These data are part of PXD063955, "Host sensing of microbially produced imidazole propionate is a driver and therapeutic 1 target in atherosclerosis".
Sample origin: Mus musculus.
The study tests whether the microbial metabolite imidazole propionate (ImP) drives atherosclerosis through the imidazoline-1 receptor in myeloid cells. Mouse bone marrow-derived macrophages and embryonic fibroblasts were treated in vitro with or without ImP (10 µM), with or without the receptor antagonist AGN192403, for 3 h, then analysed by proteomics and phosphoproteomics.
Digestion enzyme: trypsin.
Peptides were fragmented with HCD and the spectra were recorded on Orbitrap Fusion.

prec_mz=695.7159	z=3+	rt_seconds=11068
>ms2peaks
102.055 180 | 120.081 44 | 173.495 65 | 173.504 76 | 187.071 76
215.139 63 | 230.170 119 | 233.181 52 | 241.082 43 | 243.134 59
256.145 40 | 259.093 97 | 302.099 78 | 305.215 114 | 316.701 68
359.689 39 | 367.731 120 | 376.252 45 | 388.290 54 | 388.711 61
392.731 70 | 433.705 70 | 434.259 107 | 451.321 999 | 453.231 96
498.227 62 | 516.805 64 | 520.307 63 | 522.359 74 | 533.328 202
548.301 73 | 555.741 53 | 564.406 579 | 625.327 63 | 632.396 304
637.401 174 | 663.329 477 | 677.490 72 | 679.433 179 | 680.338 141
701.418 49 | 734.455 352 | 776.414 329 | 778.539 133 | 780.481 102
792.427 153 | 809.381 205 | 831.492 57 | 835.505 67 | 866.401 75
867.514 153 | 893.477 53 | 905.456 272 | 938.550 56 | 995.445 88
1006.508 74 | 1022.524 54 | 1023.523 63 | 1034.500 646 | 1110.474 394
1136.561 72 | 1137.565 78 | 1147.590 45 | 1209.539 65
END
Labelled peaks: imm. E = 102.06 | int. LE-CO = 215.14 | int. EE-H2O = 241.08 | int. LE = 243.13 | int. EE = 259.09 | tag ion = 305.22 | y5²⁺ = 434.26 | y1 = 451.32 | a2 = 520.31 | b2 = 548.30 | y2 = 564.41 | b3 = 663.33 | y3 = 679.43 | b4 = 776.41 | y4 = 780.48 | y5 = 867.51 | b5 = 905.46 | y6 = 938.55 | a6 = 1006.51 | b6 = 1034.50 | b7 = 1147.59
Matches:
* (+304.21)-NEDLEEIASTDLK(+304.21) | 0.90
Precursor error: +6.0 ppm; Share of listed intensity explained: 52%; Bond coverage: 11 of 12; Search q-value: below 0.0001; Taxon: Mus musculus; Order taken from the database: N1-E2
Likely co-fragmented peptide: (+304.21)-EVVC(+57.02)TENLTPWK(+304.21), charge 3, m/z 695.38; its peaks: b2 = 533.33 | b3 = 632.40 | y2 = 637.40 | y3 = 734.46 | b4 = 792.43 | y4 = 835.51 | b5 = 893.48 | b6 = 1022.52 | b7 = 1136.56